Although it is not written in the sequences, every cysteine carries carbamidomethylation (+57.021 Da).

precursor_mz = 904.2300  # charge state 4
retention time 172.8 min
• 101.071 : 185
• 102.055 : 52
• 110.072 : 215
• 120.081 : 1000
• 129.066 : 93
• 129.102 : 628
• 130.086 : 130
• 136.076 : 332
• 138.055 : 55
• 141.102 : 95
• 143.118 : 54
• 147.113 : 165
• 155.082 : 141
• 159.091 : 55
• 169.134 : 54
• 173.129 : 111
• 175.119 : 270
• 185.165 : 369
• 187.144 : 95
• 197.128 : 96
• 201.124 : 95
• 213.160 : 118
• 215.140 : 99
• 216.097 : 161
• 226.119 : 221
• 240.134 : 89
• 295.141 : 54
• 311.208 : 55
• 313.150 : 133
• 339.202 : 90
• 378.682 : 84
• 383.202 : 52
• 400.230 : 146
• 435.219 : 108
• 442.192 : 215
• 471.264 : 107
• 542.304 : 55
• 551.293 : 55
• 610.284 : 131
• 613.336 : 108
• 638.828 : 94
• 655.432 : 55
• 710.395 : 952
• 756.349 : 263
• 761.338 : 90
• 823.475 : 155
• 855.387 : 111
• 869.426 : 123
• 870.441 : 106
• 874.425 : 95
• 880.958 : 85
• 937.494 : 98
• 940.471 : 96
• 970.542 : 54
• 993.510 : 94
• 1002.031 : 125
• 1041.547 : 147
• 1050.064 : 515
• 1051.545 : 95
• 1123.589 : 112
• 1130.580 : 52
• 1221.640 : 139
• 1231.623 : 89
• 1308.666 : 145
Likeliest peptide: VIPSQESVQLASQFPGAITLTHSGGHFIPAAAPQR with an M+1 precursor
Certainty: fairly confident, 90%
Explained intensity: 64%
Protein: Esterase OVCA2 (OVCA2, Q8WZ82)
Residues: 181-215
Organism: Homo sapiens
Measured neutral mass: 3612.891 Da (M+1 peak)
Order not shown by the fragments: V1-I2, P3-Q13, P15-A17, T19-H22, G24-H26, P33-Q34
Annotated peaks: 101.071 is immonium Q, 102.055 is immonium E, 110.072 is immonium H, 120.081 is immonium F, 129.066 is int(GA), 155.082 is int(PG), 175.119 is y1, 185.165 is a2, 187.144 is int(IT-CO), 197.128 is int(IT-H2O), 213.160 is b2, 215.140 is int(IT), 216.097 is int(SQ), 226.119 is int(PQ), 240.134 is int(PAA), 295.141 is int(PSQ-H2O), 313.150 is int(PSQ), 339.202 is int(PGAI), 383.202 is y3-NH3, 400.230 is y3, 442.192 is int(PSQE), 471.264 is y4, 542.304 is y5, 613.336 is y6, 710.395 is y7, 823.475 is y8, 880.958 is y17++, 937.494 is y18++, 970.542 is y9, 1041.547 is y21-NH3++, 1050.064 is y21++, 1123.589 is y22++, 1221.640 is y12, 1308.666 is y13

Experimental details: The sample was obtained from Homo sapiens. Conditions of this sample: material: primary fibroblasts; treatment: untreated control; extract: cytoplasmic fraction; method: LC-MS/MS data-dependent, Q Exactive, label-free. The proteins had been digested by trypsin. Fragmentation type: HCD.